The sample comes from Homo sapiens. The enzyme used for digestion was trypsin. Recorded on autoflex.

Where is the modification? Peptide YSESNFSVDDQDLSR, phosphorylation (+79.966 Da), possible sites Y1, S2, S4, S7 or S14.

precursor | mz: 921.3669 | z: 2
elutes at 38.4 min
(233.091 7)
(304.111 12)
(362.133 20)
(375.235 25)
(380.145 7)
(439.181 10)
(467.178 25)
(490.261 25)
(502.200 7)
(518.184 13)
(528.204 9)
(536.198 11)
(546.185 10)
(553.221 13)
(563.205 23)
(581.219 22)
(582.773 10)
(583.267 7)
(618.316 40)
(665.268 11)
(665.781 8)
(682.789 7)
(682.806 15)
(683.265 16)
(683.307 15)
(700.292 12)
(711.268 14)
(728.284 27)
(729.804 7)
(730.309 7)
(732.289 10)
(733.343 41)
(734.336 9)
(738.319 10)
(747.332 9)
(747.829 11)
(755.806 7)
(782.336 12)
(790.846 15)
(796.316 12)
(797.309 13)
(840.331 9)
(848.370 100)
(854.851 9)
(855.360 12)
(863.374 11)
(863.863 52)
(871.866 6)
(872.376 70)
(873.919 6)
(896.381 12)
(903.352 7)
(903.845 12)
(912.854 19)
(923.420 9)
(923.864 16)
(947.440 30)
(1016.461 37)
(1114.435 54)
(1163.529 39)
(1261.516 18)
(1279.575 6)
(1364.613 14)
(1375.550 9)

Modified at S7: YSESNFS[Phospho]VDDQDLSR. b4 at 467.178, b6 at 728.284 and y9 at 1114.435: consistent with S7, not with S4. S7 fits b4 at 467.178, b6 at 728.284 and y9 at 1114.435; the alternative, S2, fails to. The signal assigned to b4 at 467.178, b6 at 728.284 and y9 at 1114.435 is compatible with S7 and not with Y1.

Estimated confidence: 99%
Annotation:
y3: 375.235
y4: 490.261
y5: 618.316
y6: 733.343
y7: 848.370
y8: 947.440
y9: 1114.435
y10: 1261.516
y11: 1375.550
y13++: 796.316
b3: 380.145
b4: 467.178
b5: 581.219
b6: 728.284
y9-H3PO4: 1016.461
y10-H3PO4: 1163.529
y12-H3PO4: 1364.613
y12-H3PO4++: 682.806
y13-H3PO4++: 747.332
y14-H3PO4++: 790.846
b2-H2O: 233.091
b3-H2O: 362.133
b5-H2O: 563.205
b6-NH3: 711.268
b7-H3PO4: 797.309
b8-H3PO4: 896.381
a4: 439.181
a5: 553.221
a6: 700.292
prec-H3PO4++: 872.376
prec-NH3++: 912.854
internal-SES: 304.111
y12-H3PO4++ isotope: 683.307
y13-H3PO4++ isotope: 747.829